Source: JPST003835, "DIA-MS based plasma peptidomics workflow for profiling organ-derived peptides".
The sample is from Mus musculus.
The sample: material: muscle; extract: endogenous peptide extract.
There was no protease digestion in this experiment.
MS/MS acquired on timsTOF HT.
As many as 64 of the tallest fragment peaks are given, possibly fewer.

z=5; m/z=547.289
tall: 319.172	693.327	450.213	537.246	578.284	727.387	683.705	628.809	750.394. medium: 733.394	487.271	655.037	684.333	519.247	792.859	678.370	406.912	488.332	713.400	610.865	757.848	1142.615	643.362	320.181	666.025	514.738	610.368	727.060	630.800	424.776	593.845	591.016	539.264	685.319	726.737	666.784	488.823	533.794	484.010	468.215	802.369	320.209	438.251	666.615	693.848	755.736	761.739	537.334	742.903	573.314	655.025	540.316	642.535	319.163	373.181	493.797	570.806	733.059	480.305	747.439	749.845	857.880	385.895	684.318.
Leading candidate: KKTKEKFLQSEETVRESFSMGSR (90%)
Mods: none
Molecular formula: C117H194N34O39S
Cleavages seen: 8 of 22
Taxon: Mus musculus
Precursor neutral mass: 2731.409 Da
Order not fixed by the main ion series: K1-S10, V14-S17, G21-R23
Assigned peaks: 319.17 y3+, 693.33 y12++, 450.21 y4+, 537.25 y5+, 578.28 y10++, 683.71 b17+++, 628.81 y11++, 792.86 y14-NH3++, 406.91 b10+++, 757.85 y13++, 761.74 b19+++, 373.18 internal RES, 684.32 y6+